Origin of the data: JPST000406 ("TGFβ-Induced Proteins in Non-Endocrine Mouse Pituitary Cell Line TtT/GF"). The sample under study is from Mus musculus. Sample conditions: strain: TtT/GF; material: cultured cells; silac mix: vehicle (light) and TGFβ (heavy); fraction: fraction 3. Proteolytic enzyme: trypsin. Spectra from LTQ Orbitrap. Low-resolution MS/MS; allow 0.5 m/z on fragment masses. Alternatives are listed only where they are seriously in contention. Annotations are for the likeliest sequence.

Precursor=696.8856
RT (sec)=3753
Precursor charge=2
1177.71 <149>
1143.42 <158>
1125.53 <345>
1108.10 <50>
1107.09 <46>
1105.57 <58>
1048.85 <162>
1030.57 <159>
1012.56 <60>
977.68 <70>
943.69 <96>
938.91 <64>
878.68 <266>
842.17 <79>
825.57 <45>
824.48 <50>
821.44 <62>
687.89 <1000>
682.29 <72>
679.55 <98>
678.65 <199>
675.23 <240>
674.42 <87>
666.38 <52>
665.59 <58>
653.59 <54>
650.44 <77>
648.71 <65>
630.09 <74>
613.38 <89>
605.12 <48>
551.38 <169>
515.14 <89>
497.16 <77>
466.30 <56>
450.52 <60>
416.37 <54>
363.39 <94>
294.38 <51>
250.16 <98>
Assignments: y2 = 250.16, y3 = 363.39, y4 = 450.52, y5 = 551.38, y6 = 650.44, y8 = 878.68, y9 = 977.68, y10 = 1048.85, y11 = 1177.71, b4 = 416.37, b5 = 515.14, b9 = 943.69, b10 = 1030.57, b11 = 1143.42, b5-H2O = 497.16, b6-NH3 = 613.38, b8-H2O = 824.48, b10-H2O = 1012.56, b11-H2O = 1125.53, prec-H2O 2+ = 687.89
Top candidate: NTEAVDLVTSLPK[+6.0201]
How sure: 99%
Competing matches: none found
Formula: C54[13C]6H103N15O22
Monoisotopic mass: 1391.7603 Da
Precursor mass error: -2.6 ppm
Matched intensity: 68%
Bonds covered: 9 of 12
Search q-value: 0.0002
Protein: Large ribosomal subunit protein bL27m (Mrpl27, Q99N92)
Observed mass: 1391.757 Da